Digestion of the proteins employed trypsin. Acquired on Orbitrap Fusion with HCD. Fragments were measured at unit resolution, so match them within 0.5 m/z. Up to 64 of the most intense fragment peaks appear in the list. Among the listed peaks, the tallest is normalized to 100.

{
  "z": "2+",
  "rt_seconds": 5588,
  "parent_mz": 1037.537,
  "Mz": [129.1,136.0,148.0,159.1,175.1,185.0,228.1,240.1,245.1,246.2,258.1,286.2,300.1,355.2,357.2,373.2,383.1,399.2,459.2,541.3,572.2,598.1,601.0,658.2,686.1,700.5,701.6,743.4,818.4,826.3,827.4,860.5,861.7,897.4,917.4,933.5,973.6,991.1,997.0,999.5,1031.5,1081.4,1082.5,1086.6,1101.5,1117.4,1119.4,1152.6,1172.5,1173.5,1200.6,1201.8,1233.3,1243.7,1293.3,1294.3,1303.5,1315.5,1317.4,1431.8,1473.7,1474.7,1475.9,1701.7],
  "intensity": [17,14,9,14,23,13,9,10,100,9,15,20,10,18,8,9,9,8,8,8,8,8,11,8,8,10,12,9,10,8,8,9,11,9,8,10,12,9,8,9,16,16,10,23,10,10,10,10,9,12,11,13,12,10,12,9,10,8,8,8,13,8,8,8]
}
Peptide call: VWIFKGEILGGMAAVEQPE, probability 99%
Modified residues: none
Calculated mass: 2073.0605 Da
Precursor neutral mass: 2073.059 Da
Specificity: one end was not made by the enzyme
Order not shown by the fragments: V1-W2, F4-E7, V15-E16
Ion assignments: y1 148.0, immonium W 159.1, y2 245.1, a2 258.1, b2 286.2, y3-H2O 355.2, y3 373.2, b3 399.2, b11²⁺ or y5 601.0, y7 743.4, b7 860.5, b8 973.6, b9 1086.6, y11 1101.5, b11 1200.6, b14 1473.7, b14 iso1 1474.7, b16 1701.7